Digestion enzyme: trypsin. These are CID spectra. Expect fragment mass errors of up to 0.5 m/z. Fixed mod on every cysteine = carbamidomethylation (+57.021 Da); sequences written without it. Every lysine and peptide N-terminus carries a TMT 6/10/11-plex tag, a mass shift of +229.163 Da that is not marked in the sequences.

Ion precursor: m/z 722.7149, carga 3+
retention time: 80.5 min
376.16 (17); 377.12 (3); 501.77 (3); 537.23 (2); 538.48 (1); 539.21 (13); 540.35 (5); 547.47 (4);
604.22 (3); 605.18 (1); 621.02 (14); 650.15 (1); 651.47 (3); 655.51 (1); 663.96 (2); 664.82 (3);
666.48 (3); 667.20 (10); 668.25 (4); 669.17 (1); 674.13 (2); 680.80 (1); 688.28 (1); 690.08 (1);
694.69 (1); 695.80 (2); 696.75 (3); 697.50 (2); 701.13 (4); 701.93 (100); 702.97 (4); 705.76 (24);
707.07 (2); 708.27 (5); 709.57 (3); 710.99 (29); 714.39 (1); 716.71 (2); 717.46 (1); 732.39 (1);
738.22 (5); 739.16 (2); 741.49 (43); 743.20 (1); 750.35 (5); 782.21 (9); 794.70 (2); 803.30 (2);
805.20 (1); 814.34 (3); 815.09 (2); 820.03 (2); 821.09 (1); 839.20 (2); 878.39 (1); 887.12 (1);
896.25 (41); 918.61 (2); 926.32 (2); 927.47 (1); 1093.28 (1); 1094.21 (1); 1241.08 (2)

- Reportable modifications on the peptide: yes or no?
  Modifications to report: none.

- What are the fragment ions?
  {"376.16": "y1 +K", "539.21": "y2 +Y", "667.20": "y3 +Q", "738.22": "y4 +A", "621.02": "b8²⁺", "750.35": "b11²⁺ +STA", "896.25": "b13²⁺ +QY", "803.30": "b5-NH3", "705.76": "b10-H2O²⁺", "741.49": "b11-H2O²⁺", "377.12": "y1+i", "540.35": "y2+i", "668.25": "y3+i", "739.16": "y4+i"}

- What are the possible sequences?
  - QYADICLFSTAQYK (prob. 99%)

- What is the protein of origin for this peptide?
  Beta-arrestin-2 (Arrb2, Q91YI4), residues 239 to 252.